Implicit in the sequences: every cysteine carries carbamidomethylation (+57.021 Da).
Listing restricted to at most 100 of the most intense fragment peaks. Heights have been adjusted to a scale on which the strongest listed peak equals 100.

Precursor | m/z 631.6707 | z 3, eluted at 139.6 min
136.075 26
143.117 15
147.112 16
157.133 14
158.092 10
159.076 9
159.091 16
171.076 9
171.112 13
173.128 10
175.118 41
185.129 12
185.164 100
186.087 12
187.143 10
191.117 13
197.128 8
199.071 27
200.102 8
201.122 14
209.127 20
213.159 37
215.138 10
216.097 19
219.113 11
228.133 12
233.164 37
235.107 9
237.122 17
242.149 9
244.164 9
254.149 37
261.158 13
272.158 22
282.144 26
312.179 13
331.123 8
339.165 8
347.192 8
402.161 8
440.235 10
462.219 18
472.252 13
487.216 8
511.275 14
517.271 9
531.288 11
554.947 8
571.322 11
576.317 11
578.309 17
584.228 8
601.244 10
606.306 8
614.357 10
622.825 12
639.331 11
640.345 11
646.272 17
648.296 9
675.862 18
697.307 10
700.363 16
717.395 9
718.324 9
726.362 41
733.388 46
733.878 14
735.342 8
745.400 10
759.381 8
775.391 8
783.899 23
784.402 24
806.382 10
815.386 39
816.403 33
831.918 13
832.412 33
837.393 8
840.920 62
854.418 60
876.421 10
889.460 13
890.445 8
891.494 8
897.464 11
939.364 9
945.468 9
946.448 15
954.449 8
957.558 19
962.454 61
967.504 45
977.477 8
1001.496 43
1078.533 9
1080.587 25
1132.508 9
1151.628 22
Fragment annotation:
175.12: y1 +R
312.18: y2 +H
440.24: y3 +Q
511.28: y4 +A
639.33: y5 +Q
726.36: y6 +S
854.42: y7 +Q
967.50: y8 +I
1080.59: y9 +L
1151.63: y10 +A
576.32: y10(2+)
640.35: y11(2+) +Q
675.86: y12(2+) +A
783.90: y14(2+) +TD
840.92: y15(2+) +N
897.46: y16(2+) +L
213.16: b2 +VL
158.09: y1-NH3
837.39: y7-NH3
775.39: y14-NH3(2+)
831.92: y15-H2O(2+)
832.41: y15-NH3(2+)
185.16: a2
331.12: int(NTD)
402.16: int(NTDA)
784.40: y14(2+) iso1
Sequences that fit: {"VLNTDAQALIQSQAQHR": "confident, 99%"}
Chemical formula: C79H133N27O27 | Bond coverage: 15 of 16 | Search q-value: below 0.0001 | Observed mass: 1891.990 Da

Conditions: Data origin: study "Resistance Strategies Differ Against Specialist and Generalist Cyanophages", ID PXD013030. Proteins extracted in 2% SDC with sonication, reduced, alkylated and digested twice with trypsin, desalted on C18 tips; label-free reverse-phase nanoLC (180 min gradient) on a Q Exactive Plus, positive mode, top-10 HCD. The sample: organism: Synechococcus; treatment: cyanophage infection. The digestion used trypsin. Fragmented by HCD.